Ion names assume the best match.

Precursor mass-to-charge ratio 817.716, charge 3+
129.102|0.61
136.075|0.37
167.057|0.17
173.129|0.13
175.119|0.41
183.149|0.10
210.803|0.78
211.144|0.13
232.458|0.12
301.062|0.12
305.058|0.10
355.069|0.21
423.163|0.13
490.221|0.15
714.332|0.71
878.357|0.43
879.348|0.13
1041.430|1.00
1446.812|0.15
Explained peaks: y(1) +R = 175.12; y(4) +EAD = 490.22; y(7) +SWD = 878.36; y(8) +Y = 1041.43; b(7) = 714.33; int. PL-CO = 183.15; int. PL = 211.14; imm(Y) = 136.08
Top candidate: KYNGGGHPLASGASIYSWDEADR
Conf.: weak, 60%
Could also be: n/a
Observed mass: 2450.126 Da

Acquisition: The specimen is from Bacillus subtilis subsp. subtilis str. 168. Recorded for this sample: strain: 168. Digestion: trypsin. Measured on Q Exactive.